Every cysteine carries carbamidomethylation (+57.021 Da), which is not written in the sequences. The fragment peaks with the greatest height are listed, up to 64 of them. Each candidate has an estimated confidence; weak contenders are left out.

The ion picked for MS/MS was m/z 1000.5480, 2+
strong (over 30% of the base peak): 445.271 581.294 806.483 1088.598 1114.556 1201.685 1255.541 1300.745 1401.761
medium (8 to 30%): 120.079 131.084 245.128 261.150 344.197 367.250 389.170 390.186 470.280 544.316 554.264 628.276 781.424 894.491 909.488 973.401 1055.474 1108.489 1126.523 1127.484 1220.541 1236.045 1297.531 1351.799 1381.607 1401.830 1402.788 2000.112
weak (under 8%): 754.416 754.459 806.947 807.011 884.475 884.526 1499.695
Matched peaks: 445.271 is y4+, 1088.598 is y10+, 1201.685 is y11+ +L, 1300.745 is y12+ +V, 806.483 is y15++ +PIT, 389.170 is b4+, 1114.556 is b11+, 581.294 is b6-H2O+, 781.424 is b8-H2O+, 894.491 is b9-H2O+
Proposed peptide: ETGTPITVLSDQLSLAINK (very likely)
Mods: none; Formula: C87H150N22O31; Calculated mass: 1999.0837 Da; Precursor mass error: -1.1 ppm; Matched intensity: 43%; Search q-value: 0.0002; Precursor neutral mass: 1999.081 Da; Residues the ladder does not order: E1-T4, P5-T7, S10-D11, Q12-L15, A16-K19

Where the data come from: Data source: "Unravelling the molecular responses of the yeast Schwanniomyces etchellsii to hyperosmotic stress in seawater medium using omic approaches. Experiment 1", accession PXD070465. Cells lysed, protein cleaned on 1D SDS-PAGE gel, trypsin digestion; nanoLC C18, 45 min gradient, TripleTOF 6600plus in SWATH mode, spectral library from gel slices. Experimental condition: organism: Schwanniomyces etchellsii; strain: CECT 11406; material: yeast cells. Enzymatic digestion was performed using trypsin. The spectra were recorded on TripleTOF 6600+.